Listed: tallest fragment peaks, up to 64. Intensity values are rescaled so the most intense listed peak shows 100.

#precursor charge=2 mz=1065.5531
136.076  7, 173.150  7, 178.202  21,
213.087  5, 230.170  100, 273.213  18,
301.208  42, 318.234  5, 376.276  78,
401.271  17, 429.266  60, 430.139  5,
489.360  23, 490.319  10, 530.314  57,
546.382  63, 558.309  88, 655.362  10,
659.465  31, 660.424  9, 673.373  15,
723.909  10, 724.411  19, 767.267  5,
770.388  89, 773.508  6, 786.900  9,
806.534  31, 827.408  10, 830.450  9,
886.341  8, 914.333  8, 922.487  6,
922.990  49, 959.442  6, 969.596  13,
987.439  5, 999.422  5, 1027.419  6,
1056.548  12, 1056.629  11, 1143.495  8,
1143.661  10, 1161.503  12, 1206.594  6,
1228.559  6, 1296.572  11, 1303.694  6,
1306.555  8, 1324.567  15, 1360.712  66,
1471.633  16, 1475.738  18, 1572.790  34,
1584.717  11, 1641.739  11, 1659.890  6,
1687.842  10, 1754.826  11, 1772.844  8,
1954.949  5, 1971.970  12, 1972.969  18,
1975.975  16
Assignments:
136.076 Y immonium
213.087 internal PN(deam)
230.170 intact tag
273.213 a(1)+
301.208 b(1)+
376.276 y(1)+
401.271 a(2)+
429.266 b(2)+
430.139 internal PN(deam)GC(cam)
489.360 y(2)+
530.314 a(3)+
546.382 y(3)+
558.309 b(3)+
655.362 b(4)+
659.465 y(4)+
770.388 b(5)+
786.900 y(12)++
806.534 y(5)+
827.408 b(6)+
959.442 a(7)+
969.596 y(6)+
987.439 b(7)+
1056.548 prec-H2O++
1056.629 y(7)+
1143.495 b(9)-H2O+
1143.661 y(8)+
1161.503 b(9)+
1296.572 a(10)+
1303.694 y(9)+
1306.555 b(10)-H2O+
1324.567 b(10)+
1360.712 y(10)+
1471.633 b(11)+
1475.738 y(11)+
1572.790 y(12)+
1584.717 b(12)+
1641.739 b(13)+
1754.826 b(14)+
Assignment: (tmt)-AQEPN(deam)GC(cam)SSYFLGIK(tmt)
Estimated probability: 0.99
Alternative assignments: none found
Elemental formula: C89[13C]8H150N20[15N]2O29S
Theoretical neutral mass: 2129.0869 Da
Error: +2.2 ppm
Matched intensity: 78%
Cleavages seen: 14 of 14
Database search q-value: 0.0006
From protein: Group XIIB secretory phospholipase A2-like protein (Pla2g12b, Q99P27)
Order not fixed by the main ion series: none

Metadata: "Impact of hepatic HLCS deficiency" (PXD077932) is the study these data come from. Material from Mus musculus was analysed. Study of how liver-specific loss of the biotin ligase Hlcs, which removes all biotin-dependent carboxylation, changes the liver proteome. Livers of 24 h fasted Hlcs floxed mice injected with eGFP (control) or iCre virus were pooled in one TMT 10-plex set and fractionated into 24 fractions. Digestion: trypsin. These are HCD spectra acquired on Orbitrap Fusion Lumos.